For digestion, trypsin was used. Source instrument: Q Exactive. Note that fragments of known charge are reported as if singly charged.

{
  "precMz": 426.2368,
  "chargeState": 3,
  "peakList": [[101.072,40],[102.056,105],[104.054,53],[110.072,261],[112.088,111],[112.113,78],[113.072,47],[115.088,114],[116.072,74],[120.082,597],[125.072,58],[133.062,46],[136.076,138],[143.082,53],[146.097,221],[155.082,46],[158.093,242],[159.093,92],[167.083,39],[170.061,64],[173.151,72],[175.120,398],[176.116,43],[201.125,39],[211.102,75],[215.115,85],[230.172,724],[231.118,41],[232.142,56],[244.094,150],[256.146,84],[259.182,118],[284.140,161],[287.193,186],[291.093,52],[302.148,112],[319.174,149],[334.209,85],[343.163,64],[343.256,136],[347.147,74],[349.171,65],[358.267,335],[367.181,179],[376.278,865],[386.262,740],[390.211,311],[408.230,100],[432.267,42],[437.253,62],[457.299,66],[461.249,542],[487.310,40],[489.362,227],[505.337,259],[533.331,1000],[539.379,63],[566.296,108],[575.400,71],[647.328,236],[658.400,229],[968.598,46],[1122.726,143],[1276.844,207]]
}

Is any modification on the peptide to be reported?
Yes, it carries a TMT 6/10/11-plex tag on the N-terminus.

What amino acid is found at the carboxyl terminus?
Arginine, R.

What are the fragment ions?
ion	m/z
Imm-R-NH3	112.09
AA-CO internal	115.09
Imm-F	120.08
AA internal	143.08
y1-NH3	158.09
Imm-W	159.09
y1	175.12
y2-NH3	215.12
cleaved tag	230.17
y2	232.14
PW-CO internal	256.15
PW internal	284.14
b1	287.19
y3-NH3	302.15
y3	319.17
a2	358.27
b2	386.26
y4	390.21
y5	461.25
a3	505.34
b3	533.33
y6	647.33

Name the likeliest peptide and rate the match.
[TMT6plex]-GVFPWAASGR
P(correct): 99%

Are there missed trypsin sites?
No.